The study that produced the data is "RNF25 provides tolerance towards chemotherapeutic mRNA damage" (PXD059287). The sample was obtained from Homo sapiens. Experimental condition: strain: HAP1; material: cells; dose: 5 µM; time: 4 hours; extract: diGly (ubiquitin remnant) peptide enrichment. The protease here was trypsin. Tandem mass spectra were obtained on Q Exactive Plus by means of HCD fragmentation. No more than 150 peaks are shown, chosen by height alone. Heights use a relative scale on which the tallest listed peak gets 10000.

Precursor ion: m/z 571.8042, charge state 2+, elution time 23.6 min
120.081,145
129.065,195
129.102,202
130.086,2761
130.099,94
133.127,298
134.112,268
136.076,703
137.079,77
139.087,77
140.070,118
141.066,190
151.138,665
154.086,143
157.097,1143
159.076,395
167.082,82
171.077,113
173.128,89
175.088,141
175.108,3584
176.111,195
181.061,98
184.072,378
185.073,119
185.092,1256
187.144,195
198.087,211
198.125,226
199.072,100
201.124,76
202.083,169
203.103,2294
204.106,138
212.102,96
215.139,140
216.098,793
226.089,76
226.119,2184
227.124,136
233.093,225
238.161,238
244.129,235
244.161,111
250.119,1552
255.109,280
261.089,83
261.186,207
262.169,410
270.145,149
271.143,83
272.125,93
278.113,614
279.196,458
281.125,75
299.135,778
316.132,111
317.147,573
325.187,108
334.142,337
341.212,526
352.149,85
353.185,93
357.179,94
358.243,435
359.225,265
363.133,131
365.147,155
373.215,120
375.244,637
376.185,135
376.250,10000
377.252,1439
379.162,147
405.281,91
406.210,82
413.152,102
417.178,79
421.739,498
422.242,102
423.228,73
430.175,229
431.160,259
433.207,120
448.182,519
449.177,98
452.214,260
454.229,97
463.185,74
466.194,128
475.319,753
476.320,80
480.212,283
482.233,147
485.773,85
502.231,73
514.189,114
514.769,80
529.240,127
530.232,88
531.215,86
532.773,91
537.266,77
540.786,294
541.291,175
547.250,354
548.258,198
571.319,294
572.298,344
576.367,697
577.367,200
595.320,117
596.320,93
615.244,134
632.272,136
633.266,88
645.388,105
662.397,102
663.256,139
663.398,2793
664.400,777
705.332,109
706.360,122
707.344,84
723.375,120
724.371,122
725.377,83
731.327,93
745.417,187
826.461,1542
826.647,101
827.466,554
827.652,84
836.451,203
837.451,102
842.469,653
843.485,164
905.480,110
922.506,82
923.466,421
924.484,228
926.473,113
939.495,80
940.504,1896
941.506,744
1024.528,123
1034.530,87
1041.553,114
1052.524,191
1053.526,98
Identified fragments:
m/z 151.138: y1+ +K[Label:2H(4)]
m/z 279.196: y2+ +Q
m/z 376.250: y3+ +P
m/z 475.319: y4+ +V
m/z 576.367: y5+ +T
m/z 663.398: y6+ +S
m/z 826.461: y7+ +Y
m/z 940.504: y8+ +N
m/z 1041.553: y9+ +T
m/z 203.103: b2+ +TT
m/z 317.147: b3+ +N
m/z 480.212: b4+ +Y
m/z 133.127: y1-H2O+
m/z 134.112: y1-NH3+
m/z 261.186: y2-H2O+
m/z 262.169: y2-NH3+
m/z 359.225: y3-NH3+
m/z 645.388: y6-H2O+
m/z 1024.528: y9-NH3+
m/z 185.092: b2-H2O+
m/z 299.135: b3-H2O+
m/z 463.185: b4-NH3+
m/z 175.108: a2+
m/z 452.214: a4+
m/z 173.128: TV-CO internal
m/z 198.087: TN-H2O internal
m/z 198.125: PQ-CO internal
m/z 201.124: TV internal
m/z 216.098: TN internal
m/z 226.119: PQ internal
m/z 250.119: NY-CO internal
m/z 278.113: NY internal
m/z 325.187: VPQ internal
m/z 334.142: YST-H2O internal
m/z 352.149: YST internal
m/z 365.147: NYS internal
m/z 379.162: TNY internal
m/z 466.194: TNYS internal
m/z 136.076: Imm-Y
m/z 137.079: Imm-Y isotope
m/z 176.111: a2+ isotope
m/z 204.106: b2+ isotope
m/z 227.124: PQ internal isotope
m/z 377.252: y3+ isotope
m/z 476.320: y4+ isotope
m/z 577.367: y5+ isotope
m/z 664.400: y6+ isotope
m/z 827.466: y7+ isotope
m/z 941.506: y8+ isotope
Possible identities:
1) TTNYSTVPQK[Label:2H(4)] | secure
Formula: C49H75[2H]4N13O18
Monoisotopic mass: 1141.5917 Da
Mass error: +1.9 ppm
Matched intensity: 67%
Backbone bonds with an ion: 9 of 9
Protein match: Zinc finger CCCH domain-containing protein 14 (ZC3H14, Q6PJT7)
Order not fixed by the main ion series: none